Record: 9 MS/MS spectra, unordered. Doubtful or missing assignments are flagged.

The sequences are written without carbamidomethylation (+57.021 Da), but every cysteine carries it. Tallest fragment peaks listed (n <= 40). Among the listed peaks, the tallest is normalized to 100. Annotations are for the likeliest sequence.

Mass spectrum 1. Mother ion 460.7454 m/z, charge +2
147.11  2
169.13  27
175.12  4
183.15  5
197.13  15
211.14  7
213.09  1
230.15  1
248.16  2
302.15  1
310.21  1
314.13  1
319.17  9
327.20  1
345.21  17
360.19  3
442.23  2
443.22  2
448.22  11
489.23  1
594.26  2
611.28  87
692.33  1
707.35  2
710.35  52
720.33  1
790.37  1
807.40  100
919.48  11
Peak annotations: y1 +R (175.12), y3 +GS (319.17), y4 +E (448.22), y5 +Y (611.28), y6 +V (710.35), y7 +P (807.40), b2 +IP (211.14), b3 +V (310.21), y3-NH3 (302.15), y5-NH3 (594.26), y7-NH3 (790.37), a2 (183.15), int PV-CO (169.13), int PV (197.13), int PVY (360.19)
Candidate: IPVYEGSR - near certain
PTMs: none
Chemical formula: C41H65N11O13
Mass error: -0.1 ppm

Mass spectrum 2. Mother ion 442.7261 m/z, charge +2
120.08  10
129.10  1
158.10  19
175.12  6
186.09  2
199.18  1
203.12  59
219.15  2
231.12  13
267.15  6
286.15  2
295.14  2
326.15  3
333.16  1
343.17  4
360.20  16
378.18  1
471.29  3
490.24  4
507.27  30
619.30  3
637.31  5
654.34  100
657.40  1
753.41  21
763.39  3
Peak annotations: y1 +R (175.12), y3 +GQ (360.20), y4 +F (507.27), y5 +F (654.34), y6 +V (753.41), b2 +MV (231.12), b3 +F (378.18), y2-NH3 (286.15), y3-NH3 (343.17), y4-NH3 (490.24), y5-NH3 (637.31), a2 (203.12), int GQ (186.09), int FF-CO (267.15), int FF (295.14), int FGQ (333.16), F immonium (120.08)
Candidate: MVFFGQR - near certain
PTMs: none
Chemical formula: C41H61N11O9S
Mass error: +0.2 ppm

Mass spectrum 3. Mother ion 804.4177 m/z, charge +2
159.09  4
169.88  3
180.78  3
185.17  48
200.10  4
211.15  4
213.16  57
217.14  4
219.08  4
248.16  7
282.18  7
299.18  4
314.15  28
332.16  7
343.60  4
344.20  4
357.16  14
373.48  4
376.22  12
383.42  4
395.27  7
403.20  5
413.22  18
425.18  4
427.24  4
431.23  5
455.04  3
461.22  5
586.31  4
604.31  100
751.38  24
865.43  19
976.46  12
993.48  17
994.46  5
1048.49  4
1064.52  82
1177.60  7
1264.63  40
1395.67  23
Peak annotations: y2 +TK (248.16), y3 +Q (376.22), y5 +PM (604.31), y6 +F (751.38), y7 +N (865.43), y8 +Q (993.48), y9 +A (1064.52), y10 +I (1177.60), y11 +S (1264.63), y12 +M (1395.67), b2 +VL (213.16), b3 +M (344.20), b4 +S (431.23), y5-H2O (586.31), y8-NH3 (976.46), b4-H2O (413.22), a2 (185.17), int AQ (200.10), int MS (219.08), int LMS-H2O (314.15), int LMS (332.16), int PMQ (357.16), int MSIA (403.20)
Candidate: VLMSIAQNFPMQTK - near certain
PTMs: none
Chemical formula: C71H118N18O20S2
Mass error: -0.2 ppm

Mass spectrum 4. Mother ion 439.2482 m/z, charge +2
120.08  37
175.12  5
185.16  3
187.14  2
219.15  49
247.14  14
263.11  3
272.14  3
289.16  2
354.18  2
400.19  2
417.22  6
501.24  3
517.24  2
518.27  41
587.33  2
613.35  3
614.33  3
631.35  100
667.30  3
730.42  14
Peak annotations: y1 +R (175.12), y2 +N (289.16), y3 +Q (417.22), y4 +T (518.27), y5 +I (631.35), y6 +V (730.42), b2 +FV (247.14), y2-NH3 (272.14), y3-NH3 (400.19), y4-NH3 (501.24), y5-H2O (613.35), y5-NH3 (614.33), a2 (219.15), F immonium (120.08)
Candidate: FVITQNR - near certain
PTMs: none
Chemical formula: C39H64N12O11
Mass error: +0.1 ppm

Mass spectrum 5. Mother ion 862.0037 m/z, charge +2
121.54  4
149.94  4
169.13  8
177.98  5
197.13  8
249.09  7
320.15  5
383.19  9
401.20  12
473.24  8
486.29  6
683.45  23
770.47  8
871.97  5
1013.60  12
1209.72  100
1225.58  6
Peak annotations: y6 (683.45), y10 (1013.60), y12 +PV (1209.72), b4 (401.20), b4-H2O (383.19), int PV-CO (169.13), int PV (197.13)
Candidate: LASELPVTAASPQVLVK - very likely
PTMs: none
Chemical formula: C78H135N19O24
Mass error: +0.1 ppm

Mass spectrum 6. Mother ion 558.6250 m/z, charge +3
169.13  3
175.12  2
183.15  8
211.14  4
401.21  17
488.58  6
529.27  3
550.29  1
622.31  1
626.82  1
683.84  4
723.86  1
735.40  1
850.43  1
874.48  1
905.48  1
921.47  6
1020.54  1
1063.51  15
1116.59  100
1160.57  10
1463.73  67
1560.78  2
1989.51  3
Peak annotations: y1 +R (175.12), y3 +PE (401.21), y11++ (626.82), y12++ +N (683.84), y13 +P (1463.73), y13+++ (488.58), y14 +P (1560.78), b2 +LP (211.14), y13-NH3++ (723.86), a2 (183.15)
Candidate: LPPNADLSRPPDPER - very likely
PTMs: none
Chemical formula: C72H116N22O24
Mass error: -0.1 ppm

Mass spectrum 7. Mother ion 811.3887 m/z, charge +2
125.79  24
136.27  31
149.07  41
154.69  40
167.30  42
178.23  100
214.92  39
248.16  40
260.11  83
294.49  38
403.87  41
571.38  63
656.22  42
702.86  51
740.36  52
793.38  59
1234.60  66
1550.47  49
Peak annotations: y2 +TK (248.16), y5 +PII (571.38), y11 (1234.60), b2 +MQ (260.11)
Candidate: MQQCSNNTSPIITK - very likely
PTMs: only the fixed ones
Chemical formula: C65H112N20O24S2
Mass error: +1.8 ppm

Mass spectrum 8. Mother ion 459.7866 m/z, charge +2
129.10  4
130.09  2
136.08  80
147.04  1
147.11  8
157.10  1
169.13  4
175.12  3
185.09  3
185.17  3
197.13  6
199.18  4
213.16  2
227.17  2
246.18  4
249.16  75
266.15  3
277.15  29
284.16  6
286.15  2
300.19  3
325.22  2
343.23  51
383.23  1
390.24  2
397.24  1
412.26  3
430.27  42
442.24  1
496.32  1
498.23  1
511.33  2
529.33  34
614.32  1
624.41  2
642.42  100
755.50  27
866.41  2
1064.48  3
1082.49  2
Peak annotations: y1 +K (147.11), y2 +V (246.18), y3 +P (343.23), y4 +S (430.27), y5 +V (529.33), y6 +I (642.42), y7 +L (755.50), b2 +YL (277.15), b3 +I (390.24), y1-H2O (129.10), y1-NH3 (130.09), y3-H2O (325.22), y4-H2O (412.26), y5-H2O (511.33), y6-H2O (624.41), a2 (249.16), int SP-CO (157.10), int PV-CO (169.13), int SP (185.09), int IV-CO (185.17), int PV (197.13), int LI-CO (199.18), int IV (213.16), int LI (227.17), int VSP-H2O (266.15), int VSP (284.16), int IVS (300.19), int VSPV (383.23), int IVSP (397.24), Y immonium (136.08)
Candidate: YLIVSPVK - near certain
PTMs: none
Chemical formula: C45H75N9O11
Mass error: +0.0 ppm

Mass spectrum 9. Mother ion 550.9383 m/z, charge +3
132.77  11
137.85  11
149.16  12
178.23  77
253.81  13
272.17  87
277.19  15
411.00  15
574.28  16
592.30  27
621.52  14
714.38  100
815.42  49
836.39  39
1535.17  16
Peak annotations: y6 (714.38), y7 +T (815.42), b5 (592.30), b7 +PM[+15.9949] (836.39), b5-H2O (574.28)
Candidate: NRPHSPM[+15.9949]TPVVEDR - toss-up

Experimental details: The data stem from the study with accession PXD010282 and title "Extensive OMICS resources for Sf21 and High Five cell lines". Species in the dataset: Spodoptera frugiperda and Trichoplusia ni. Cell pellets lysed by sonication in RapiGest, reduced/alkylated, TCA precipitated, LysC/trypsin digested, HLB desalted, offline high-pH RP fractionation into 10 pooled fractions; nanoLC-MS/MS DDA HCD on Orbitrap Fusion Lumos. enzyme=trypsin. Peaks come from MaxQuant's processed lists, in which most multiply charged fragments are given as 1+.